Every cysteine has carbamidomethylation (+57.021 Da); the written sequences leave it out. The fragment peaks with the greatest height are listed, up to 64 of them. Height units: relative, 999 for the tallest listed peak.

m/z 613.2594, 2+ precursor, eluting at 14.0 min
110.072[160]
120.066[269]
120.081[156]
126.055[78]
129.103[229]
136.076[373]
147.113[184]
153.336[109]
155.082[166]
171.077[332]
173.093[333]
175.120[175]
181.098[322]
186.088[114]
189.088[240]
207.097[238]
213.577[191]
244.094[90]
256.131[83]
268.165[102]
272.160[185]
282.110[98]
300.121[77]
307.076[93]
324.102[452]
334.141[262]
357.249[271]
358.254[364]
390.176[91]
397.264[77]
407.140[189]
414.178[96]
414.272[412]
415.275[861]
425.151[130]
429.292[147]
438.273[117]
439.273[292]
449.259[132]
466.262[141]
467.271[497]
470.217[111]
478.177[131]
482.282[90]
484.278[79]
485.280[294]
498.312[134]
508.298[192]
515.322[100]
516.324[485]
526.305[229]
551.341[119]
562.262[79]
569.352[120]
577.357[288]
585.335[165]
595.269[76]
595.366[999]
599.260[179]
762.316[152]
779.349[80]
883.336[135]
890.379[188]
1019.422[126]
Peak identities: y1 at 120.066; y2 at 207.097; b2 at 186.088; b4 at 470.217; b5 at 599.260; b6 at 762.316; b7 at 890.379; b8 at 1019.422; y2-H2O at 189.088; H immonium at 110.072; F immonium at 120.081; Y immonium at 136.076
Leading candidate: GQFHEYQEST - 90%
Modifications: none | Calculated mass: 1224.5047 Da | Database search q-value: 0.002 | Species: Danio rerio | Peptide ends: one end was not made by the enzyme | Order taken from the database: G1-Q2, F3-H4

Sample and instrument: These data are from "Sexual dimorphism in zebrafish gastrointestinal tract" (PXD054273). Taxon: Danio rerio. Conditions of this sample: material: gastrointestinal tract. Enzyme: trypsin. MS2 spectra: HCD, acquired on Q Exactive HF.